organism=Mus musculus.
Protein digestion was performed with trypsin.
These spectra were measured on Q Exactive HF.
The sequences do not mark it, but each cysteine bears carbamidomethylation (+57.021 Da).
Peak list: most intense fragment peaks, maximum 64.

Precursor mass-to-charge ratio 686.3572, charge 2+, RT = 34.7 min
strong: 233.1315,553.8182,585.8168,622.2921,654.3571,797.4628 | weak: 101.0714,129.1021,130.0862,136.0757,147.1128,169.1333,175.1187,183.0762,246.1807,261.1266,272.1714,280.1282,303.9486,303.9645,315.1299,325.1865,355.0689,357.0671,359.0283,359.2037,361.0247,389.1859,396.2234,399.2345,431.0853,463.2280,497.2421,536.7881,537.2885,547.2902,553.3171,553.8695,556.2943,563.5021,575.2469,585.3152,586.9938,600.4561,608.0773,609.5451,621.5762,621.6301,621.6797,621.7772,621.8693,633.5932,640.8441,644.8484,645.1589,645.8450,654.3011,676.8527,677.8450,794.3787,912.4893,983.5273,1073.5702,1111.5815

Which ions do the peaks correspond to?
{"175.12": "y(1)+ +R", "272.17": "y(2)+ +P", "359.20": "y(3)+ +S", "797.46": "y(7)+", "399.23": "y(7)++", "912.49": "y(8)+ +D", "983.53": "y(9)+ +A", "1111.58": "y(10)+ +Q", "556.29": "y(10)++", "261.13": "b(2)+ +M[+15.9949]L", "389.19": "b(3)+ +Q", "575.25": "b(5)+ +AD", "547.29": "y(10)-H2O++", "325.19": "b(3)-CH4SO+", "396.22": "b(4)-CH4SO+", "233.13": "a(2)+", "654.36": "precursor-CH4SO++", "677.85": "precursor-NH3++", "315.13": "int(QAD)", "101.07": "Imm-Q"}

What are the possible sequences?
M[+15.9949]LQADPNKVSPR, probability 99%

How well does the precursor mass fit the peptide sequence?
Using the theoretical m/z of 686.3561, one obtains an error of +1.6 ppm.